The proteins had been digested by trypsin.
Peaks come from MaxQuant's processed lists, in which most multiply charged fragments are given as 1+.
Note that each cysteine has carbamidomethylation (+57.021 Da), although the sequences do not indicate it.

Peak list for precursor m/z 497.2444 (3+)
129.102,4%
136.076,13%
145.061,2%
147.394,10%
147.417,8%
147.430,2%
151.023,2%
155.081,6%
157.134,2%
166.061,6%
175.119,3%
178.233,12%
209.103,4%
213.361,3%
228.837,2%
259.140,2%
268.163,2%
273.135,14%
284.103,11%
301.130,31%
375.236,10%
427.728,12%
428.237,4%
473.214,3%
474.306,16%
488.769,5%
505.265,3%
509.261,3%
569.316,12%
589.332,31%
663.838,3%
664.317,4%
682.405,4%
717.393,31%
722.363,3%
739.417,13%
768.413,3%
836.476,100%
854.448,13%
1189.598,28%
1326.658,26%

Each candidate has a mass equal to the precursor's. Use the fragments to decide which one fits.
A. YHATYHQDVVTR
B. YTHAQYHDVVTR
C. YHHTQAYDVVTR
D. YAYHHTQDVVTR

A, namely YHATYHQDVVTR.

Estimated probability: 99%
Fragment ions:
imm(Y): 136.076
y1+: 175.119
int HA: 209.103
y2-NH3+: 259.140
a2+: 273.135
b2+: 301.130
y3+: 375.236
y7++: 427.728
b4+: 473.214
y4+: 474.306
y8++: 509.261
y5+: 589.332
y11++: 663.838
y6+: 717.393
y7+: 854.448
y10+: 1189.598
y11+: 1326.658